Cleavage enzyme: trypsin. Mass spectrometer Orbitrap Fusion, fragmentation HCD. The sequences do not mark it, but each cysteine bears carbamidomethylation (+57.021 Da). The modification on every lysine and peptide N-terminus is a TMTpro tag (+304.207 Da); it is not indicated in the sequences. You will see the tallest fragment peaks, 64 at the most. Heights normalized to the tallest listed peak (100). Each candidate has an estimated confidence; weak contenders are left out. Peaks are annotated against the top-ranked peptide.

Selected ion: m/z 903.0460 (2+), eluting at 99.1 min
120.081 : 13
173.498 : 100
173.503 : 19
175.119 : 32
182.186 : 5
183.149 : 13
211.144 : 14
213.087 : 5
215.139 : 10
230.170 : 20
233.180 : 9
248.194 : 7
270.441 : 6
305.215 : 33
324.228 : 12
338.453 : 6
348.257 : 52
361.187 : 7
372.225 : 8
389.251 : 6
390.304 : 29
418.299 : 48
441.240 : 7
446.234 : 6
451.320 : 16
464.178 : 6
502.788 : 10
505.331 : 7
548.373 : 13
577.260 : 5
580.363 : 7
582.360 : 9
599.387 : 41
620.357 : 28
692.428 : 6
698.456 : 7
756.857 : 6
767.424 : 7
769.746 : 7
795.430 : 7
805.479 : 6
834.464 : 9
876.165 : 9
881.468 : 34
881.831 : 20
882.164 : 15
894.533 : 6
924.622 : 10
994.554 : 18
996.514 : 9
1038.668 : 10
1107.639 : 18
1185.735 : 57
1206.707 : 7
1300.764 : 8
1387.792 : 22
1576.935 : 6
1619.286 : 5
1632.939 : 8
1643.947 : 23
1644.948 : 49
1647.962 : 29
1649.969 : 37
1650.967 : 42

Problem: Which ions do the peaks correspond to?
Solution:
ion	m/z
y1	175.119
y3	389.251
y5	599.387
y6	698.456
y8	924.622
y9	1038.668
y10	1185.735
y11	1300.764
y12	1387.792
b1	418.299
b2	505.331
b3	620.357
b4	767.424
b5	881.468
b6	994.554
b7	1107.639
b8	1206.707
y3-NH3	372.225
y5-NH3	582.360
a1	390.304
precursor-NH3 2+	894.533
internal-PIL	324.228
internal-SDFN	464.178
imm F	120.081
cleaved tag	305.215

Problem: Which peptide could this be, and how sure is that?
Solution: ISDFNLIVPILTR - 99%

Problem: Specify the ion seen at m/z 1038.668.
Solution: The ion observed at m/z 1038.668 is y9. It represents the last 9 residues (NLIVPILTR), charge 1+.